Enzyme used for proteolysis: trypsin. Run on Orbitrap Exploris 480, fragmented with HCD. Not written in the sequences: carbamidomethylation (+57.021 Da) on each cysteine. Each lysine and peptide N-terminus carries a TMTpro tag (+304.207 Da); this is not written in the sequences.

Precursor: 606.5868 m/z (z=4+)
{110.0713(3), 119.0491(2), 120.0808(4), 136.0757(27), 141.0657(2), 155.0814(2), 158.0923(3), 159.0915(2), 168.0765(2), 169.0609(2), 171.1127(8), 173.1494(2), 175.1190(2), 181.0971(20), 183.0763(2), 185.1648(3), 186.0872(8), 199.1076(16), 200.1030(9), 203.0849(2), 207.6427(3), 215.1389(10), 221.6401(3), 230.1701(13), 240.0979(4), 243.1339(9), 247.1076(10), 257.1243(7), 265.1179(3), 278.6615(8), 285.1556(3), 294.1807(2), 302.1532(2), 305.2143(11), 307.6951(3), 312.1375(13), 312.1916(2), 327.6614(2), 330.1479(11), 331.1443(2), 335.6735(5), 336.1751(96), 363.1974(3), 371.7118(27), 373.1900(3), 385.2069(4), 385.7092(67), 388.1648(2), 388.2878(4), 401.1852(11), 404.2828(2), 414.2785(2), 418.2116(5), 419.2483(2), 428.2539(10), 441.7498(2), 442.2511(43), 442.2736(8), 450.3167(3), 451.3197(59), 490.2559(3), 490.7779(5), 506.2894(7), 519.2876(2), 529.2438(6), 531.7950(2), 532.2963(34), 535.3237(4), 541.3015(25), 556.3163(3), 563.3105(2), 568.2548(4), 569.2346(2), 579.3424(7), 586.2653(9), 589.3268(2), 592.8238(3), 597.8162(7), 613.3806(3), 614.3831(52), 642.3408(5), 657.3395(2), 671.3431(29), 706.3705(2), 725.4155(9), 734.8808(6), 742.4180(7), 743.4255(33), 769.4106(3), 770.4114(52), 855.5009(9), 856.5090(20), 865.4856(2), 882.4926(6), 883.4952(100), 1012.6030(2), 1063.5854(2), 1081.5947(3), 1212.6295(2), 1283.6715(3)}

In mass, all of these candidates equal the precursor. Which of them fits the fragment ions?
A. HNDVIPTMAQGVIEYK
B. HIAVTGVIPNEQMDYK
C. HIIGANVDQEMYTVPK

Answer: A
Number of matched b and y ions: 24 for A, 5 for B and 3 for C.

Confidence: 0.99
Identified fragments: 110.0713 -> imm. H; 136.0757 -> imm. Y; 158.0923 -> int(QG-CO); 171.1127 -> int(PT-CO); 181.0971 -> int(PT-H2O); 186.0872 -> int(QG); 199.1076 -> int(PT); 200.1030 -> int(AQ); 203.0849 -> int(MA); 215.1389 -> int(IE-CO); 221.6401 -> b(1) 2+; 243.1339 -> int(IE); 257.1243 -> int(AQG); 278.6615 -> b(2) 2+; 285.1556 -> int(QGV); 294.1807 -> int(IPT-H2O); 305.2143 -> tag ion; 307.6951 -> y(2) 2+; 312.1375 -> int(PTM-H2O); 312.1916 -> int(IPT); 327.6614 -> b(3)-NH3 2+; 330.1479 -> int(PTM); 331.1443 -> int(MAQ); 336.1751 -> b(3) 2+; 385.7092 -> b(4) 2+; 388.1648 -> int(MAQG); 401.1852 -> int(PTMA); 414.2785 -> a(1); 442.2511 -> b(5) 2+; 442.2736 -> b(1); 451.3197 -> y(1); 490.7779 -> b(6) 2+; 529.2438 -> int(PTMAQ); 532.2963 -> b(7)-H2O 2+; 541.3015 -> b(7) 2+; 556.3163 -> b(2); 586.2653 -> int(PTMAQG); 597.8162 -> b(8)-H2O 2+; 614.3831 -> y(2); 642.3408 -> b(9) 2+; 671.3431 -> b(3); 706.3705 -> b(10) 2+; 725.4155 -> y(3)-H2O; 734.8808 -> b(11) 2+; 742.4180 -> a(4); 743.4255 -> y(3); 770.4114 -> b(4); 855.5009 -> a(5); 856.5090 -> y(4); 865.4856 -> b(5)-H2O; 883.4952 -> b(5); 1012.6030 -> y(6); 1063.5854 -> b(7)-H2O; 1081.5947 -> b(7); 1212.6295 -> b(8); 1283.6715 -> b(9)